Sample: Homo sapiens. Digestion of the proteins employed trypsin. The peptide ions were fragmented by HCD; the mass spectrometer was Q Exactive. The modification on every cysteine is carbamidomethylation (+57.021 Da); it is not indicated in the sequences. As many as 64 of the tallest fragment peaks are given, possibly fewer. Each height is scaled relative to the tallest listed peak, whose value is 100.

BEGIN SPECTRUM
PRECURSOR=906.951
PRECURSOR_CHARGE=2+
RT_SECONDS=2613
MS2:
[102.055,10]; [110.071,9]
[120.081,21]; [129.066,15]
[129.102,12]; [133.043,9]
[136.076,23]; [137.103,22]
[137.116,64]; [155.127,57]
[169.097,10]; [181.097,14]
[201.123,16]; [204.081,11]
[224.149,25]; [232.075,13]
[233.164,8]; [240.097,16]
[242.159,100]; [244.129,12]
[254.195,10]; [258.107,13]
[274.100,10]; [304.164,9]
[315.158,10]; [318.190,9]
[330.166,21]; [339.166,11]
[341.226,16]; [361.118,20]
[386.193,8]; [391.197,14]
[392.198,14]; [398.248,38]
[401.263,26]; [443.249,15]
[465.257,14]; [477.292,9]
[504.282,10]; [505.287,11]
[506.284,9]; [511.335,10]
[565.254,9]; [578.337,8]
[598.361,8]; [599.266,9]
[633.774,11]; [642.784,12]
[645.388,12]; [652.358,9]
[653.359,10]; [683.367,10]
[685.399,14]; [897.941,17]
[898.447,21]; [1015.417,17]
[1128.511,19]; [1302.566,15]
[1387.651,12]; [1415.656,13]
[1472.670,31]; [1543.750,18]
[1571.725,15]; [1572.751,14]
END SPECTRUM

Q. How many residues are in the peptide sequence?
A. Residues: 16.

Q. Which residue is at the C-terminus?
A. K, lysine.

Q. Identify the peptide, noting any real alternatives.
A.
#1 CAEIDR(+10.01)EMISSLGVSK(+8.01): almost certain

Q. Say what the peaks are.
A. {"155.127": "y1", "242.159": "y2", "341.226": "y3", "398.248": "y4", "511.335": "y5", "598.361": "y6", "685.399": "y7", "465.257": "y9++", "232.075": "b2", "361.118": "b3", "1015.417": "b8", "1128.511": "b9", "1302.566": "b11", "1415.656": "b12", "1472.670": "b13", "1571.725": "b14", "137.116": "y1-H2O", "224.149": "y2-H2O", "599.266": "b10-H2O++", "642.784": "b11-H2O++", "133.043": "a1", "204.081": "a2", "1387.651": "a12", "1543.750": "a14", "897.941": "precursor-H2O++", "898.447": "precursor-NH3++", "201.123": "IS internal", "244.129": "GVS internal", "102.055": "imm E"}

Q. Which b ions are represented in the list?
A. b2, b3, b8, b9, b11, b12, b13 and b14.

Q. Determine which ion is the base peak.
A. Ion y2 is the peak at m/z 242.159: the last 2 residues (SK), charge 1+.

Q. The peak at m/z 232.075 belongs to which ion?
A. m/z 232.075 corresponds to b2, i.e. the first 2 residues (CA), charge 1+.

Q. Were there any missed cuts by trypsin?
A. No site was missed.